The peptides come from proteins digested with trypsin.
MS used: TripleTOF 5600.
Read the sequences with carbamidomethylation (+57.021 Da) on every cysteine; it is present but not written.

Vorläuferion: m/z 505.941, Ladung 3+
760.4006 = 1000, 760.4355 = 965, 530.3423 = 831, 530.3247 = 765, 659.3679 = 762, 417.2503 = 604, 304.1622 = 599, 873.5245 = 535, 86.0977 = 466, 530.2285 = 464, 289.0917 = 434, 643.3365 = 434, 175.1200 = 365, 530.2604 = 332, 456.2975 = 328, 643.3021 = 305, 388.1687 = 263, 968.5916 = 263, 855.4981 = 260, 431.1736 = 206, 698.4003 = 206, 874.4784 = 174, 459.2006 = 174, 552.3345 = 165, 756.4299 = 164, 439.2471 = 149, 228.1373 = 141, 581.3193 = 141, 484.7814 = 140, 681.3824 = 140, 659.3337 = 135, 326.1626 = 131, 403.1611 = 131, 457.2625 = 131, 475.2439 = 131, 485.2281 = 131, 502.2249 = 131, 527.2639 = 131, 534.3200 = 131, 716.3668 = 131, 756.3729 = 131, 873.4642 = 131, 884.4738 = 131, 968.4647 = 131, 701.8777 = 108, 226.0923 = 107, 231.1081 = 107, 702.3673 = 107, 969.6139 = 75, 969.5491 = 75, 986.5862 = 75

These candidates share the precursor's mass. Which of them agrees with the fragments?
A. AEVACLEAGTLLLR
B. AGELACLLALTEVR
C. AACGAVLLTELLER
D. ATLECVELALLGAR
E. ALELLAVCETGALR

Answer: C

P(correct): 99%
Annotation:
mz,ion
175.1200,y(1)
304.1622,y(2)
417.2503,y(3)
530.3247,y(4)
659.3679,y(5)
986.5862,y(8)
431.1736,b(5)
855.4981,y(7)-H2O
968.5916,y(8)-H2O
969.5491,y(8)-NH3
534.3200,y(9)-H2O++
388.1687,internal-CGAV
86.0977,imm(L/I)